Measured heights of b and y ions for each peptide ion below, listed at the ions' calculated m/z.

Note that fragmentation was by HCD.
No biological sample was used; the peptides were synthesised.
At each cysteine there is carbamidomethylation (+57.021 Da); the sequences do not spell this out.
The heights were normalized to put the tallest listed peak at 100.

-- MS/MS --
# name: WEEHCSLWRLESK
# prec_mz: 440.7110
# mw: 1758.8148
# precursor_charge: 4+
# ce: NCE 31
peak_mz	norm. int.	ion
147.113	44.1	y1
234.145	98.3	y2
291.619	6.8	b4 2+
316.690	3.4	y5 2+
363.187	3.4	y3
393.538	1.7	y9 3+
409.730	30.5	y6 2+
439.224	67.8	y10 3+
466.272	22.0	y7 2+
482.238	6.8	y11 3+
509.788	52.5	y8 2+
525.252	33.9	y12 3+
538.577	6.8	b12 3+
589.803	100.0	y9 2+
632.373	10.2	y5
658.332	59.3	y10 2+
722.854	3.4	y11 2+
818.452	25.4	y6
931.536	8.5	y7
1018.568	10.2	y8
1178.599	6.8	y9

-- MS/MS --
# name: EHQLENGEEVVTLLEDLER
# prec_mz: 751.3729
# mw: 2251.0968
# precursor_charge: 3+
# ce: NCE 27
peak_mz	norm. int.	ion
175.119	11.0	y1
267.109	4.0	b2
304.162	8.0	y2
395.167	3.0	b3
417.246	11.0	y3
444.245	4.0	y7 2+
469.204	6.0	b8 2+
494.769	3.0	y8 2+
508.251	8.0	b4
532.273	21.0	y4
533.725	48.0	b9 2+
544.303	3.0	y9 2+
583.260	36.0	b10 2+
632.794	13.0	b11 2+
637.294	9.0	b5
661.315	79.0	y5
683.318	21.0	b12 2+
739.860	4.0	b13 2+
774.399	100.0	y6
808.358	4.0	b7
887.483	38.0	y7
937.401	12.0	b8
988.531	84.0	y8
1066.444	48.0	b9
1087.599	31.0	y9
1165.512	29.0	b10
1186.668	7.0	y10
1264.580	10.0	b11
1365.628	4.0	b12

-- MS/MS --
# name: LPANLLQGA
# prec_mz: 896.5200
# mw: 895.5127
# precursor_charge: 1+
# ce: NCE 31
peak_mz	norm. int.	ion
147.076	3.0	y2
211.144	14.0	b2
275.135	13.0	y3
282.181	7.0	b3
388.219	5.0	y4
396.224	100.0	b4
509.308	96.0	b5
622.392	24.0	b6
750.451	17.0	b7
783.436	8.0	y8

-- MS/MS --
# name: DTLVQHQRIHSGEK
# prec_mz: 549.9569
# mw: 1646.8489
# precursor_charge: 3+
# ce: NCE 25
peak_mz	norm. int.	ion
147.113	6.0	y1
217.082	24.0	b2
330.166	16.0	b3
333.177	1.0	y3
413.730	3.0	y7 2+
420.209	4.0	y4
429.234	7.0	b4
477.759	11.0	y8 2+
489.759	3.0	b8 2+
546.289	30.0	y9 2+
557.268	2.0	y5
610.318	64.0	y10 2+
614.831	3.0	b10 2+
659.852	100.0	y11 2+
670.352	2.0	y6
694.352	3.0	b6
716.394	87.0	y12 2+
751.379	20.0	b13 2+
766.918	2.0	y13 2+
822.410	1.0	b7

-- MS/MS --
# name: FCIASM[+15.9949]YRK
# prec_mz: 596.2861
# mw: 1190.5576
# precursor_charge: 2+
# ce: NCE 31
peak_mz	norm. int.	ion
147.113	4.0	y1
303.214	4.0	y2
308.106	100.0	b2
386.195	3.0	y6 2+
421.190	18.0	b3
442.737	9.0	y7 2+
466.277	7.0	y3
492.228	4.0	b4
522.752	32.0	y8 2+
613.313	6.0	y4
700.345	36.0	y5
771.382	83.0	y6
884.466	78.0	y7
1044.496	7.0	y8

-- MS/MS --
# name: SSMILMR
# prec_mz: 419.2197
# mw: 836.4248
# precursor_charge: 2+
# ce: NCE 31
peak_mz	norm. int.	ion
175.071	18.0	b2
175.119	30.0	y1
306.112	5.0	b3
306.159	15.0	y2
332.188	1.0	y5 2+
419.243	100.0	y3
532.328	85.0	y4
663.368	65.0	y5
750.400	10.0	y6

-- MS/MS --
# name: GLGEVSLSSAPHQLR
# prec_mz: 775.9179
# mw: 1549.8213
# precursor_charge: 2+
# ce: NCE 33
peak_mz	norm. int.	ion
171.113	14.0	b2
175.119	10.0	y1
228.134	16.0	b3
288.203	8.0	y2
357.177	24.0	b4
416.262	7.0	y3
448.241	4.0	y8 2+
456.245	6.0	b5
543.277	1.0	b6
548.299	6.0	y10 2+
553.320	6.0	y4
597.833	3.0	y11 2+
650.373	65.0	y5
656.361	1.0	b7
690.865	3.0	y13 2+
721.410	23.0	y6
808.442	40.0	y7
895.474	88.0	y8
1008.559	38.0	y9
1095.591	100.0	y10
1194.659	27.0	y11
1263.633	1.0	b13
1380.723	6.0	y13

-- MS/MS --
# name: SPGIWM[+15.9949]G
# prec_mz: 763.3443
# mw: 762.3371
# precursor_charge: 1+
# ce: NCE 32
peak_mz	norm. int.	ion
185.092	18.0	b2
223.075	40.0	y2
242.114	100.0	b3
355.198	51.0	b4
409.154	98.0	y3
541.277	41.0	b5
676.312	24.0	y6
688.312	16.0	b6